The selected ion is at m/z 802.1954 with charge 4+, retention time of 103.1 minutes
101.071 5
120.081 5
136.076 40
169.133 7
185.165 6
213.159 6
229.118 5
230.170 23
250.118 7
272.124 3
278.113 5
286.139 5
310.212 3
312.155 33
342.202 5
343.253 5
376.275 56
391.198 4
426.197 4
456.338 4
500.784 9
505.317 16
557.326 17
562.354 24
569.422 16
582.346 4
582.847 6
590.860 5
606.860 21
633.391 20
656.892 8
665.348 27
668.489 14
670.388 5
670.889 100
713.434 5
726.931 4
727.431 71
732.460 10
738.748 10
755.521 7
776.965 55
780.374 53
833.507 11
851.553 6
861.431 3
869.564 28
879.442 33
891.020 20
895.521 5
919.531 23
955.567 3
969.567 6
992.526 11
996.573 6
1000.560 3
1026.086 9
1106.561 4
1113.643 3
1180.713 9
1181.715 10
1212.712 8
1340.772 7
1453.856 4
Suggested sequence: (tmt)-IGRSEVELVQIVIDGVNYLVDC(cam)EK(tmt)
Estimated confidence: 99%
Molecular formula: C136[13C]8H239N33[15N]2O44S; Precursor mass error: +1.7 ppm; Bond coverage: 17 of 23; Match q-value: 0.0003; From protein: Creatine kinase S-type, mitochondrial (Ckmt2, Q6P8J7); Protein's organism: Mus musculus; Order taken from the database: G2-E7, V16-N17
Fragment assignments:
- 670.889: b10++
- 727.431: b11++
- 376.275: y1+
- 776.965: b12++
- 780.374: y4+
- 136.076: immonium Y
- 879.442: y5+
- 665.348: y3+
- 230.170: whole tag
- 919.531: b15++
- 606.860: b9++
- 891.020: b14++
- 557.326: b8++
- 505.317: y2+
- 833.507: b13++
- 992.526: y6+
- 500.784: b7++
- 1026.086: b17++
- 1212.712: b9+
- 1340.772: b10+
- 250.118: int. NY-CO
- 185.165: int. LV-CO
- 213.159: int. LV
- 278.113: int. NY
- 343.253: b1+
- 101.071: immonium Q
- 229.118: int. EV
- 286.139: int. IDG
- 342.202: int. VEL
- 391.198: int. NYL
- 1453.856: b11+
- 1000.560: b7+
- 1113.643: b8+
- 861.431: y5-H2O+
- 272.124: int. DGV
Probable second peptide in the scan: (tmt)-LLIVSNPVDILTYVAWK(tmt), 3+, precursor 801.49. Ions: b2+ 456.338, y2+ 562.354, b3+ 569.422, y3+ 633.391, b4+ 668.489, y4+ 732.460, b5+ 755.521, b6+ 869.564, y5+ 895.521, y6+ 996.573, b9+ 1180.713

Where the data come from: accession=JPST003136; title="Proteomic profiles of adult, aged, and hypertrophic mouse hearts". The sample under study is from Mus musculus. Conditions of this sample: strain: C57BL/6J; material: heart left ventricle. Protease used: trypsin. Mass spectrometer: Q Exactive. Fragmentation method: HCD.